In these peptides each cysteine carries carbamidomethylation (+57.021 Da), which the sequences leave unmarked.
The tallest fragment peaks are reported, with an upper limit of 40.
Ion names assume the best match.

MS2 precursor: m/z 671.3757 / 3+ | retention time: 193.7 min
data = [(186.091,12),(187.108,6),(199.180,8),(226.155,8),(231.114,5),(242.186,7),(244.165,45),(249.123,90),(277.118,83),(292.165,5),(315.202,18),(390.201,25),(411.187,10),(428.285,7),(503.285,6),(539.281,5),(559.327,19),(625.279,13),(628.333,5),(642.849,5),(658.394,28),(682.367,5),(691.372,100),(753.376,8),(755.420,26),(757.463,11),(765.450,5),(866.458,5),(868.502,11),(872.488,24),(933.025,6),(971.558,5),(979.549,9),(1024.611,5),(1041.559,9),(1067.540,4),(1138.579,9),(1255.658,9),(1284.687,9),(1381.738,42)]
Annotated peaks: y2-H2O = 226.155, internal VM = 231.114, internal IK = 242.186, y2 = 244.165, a2 = 249.123, b2 = 277.118, y3 = 315.202, b3 = 390.201, internal PPTD = 411.187, y4 = 428.285, b4 = 503.285, y5 = 559.327, internal PPTDVD = 625.279, b11²⁺ = 628.333, y12²⁺ = 642.849, y6 = 658.394, y13-H2O²⁺ = 682.367, y13²⁺ = 691.372, y14²⁺ = 755.420, y7 = 757.463, y16²⁺ = 868.502, y8 = 872.488, y17²⁺ = 933.025, y9 = 971.558, b9 = 1041.559, b11 = 1255.658, y12 = 1284.687, y13 = 1381.738
Proposed peptide: FELIKPPTDVDVVMIAPK
Confidence: 99%
Formula: C94H154N20O26S | Precursor error: -0.6 ppm | Share of listed intensity explained: 89% | Bonds covered: 14 of 17 | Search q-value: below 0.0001 | Observed mass: 2011.105 Da

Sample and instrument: Sample conditions: organism: Synechococcus; treatment: uninfected. Protease used: trypsin. Peptides were fragmented with HCD and the spectra were recorded on Q Exactive.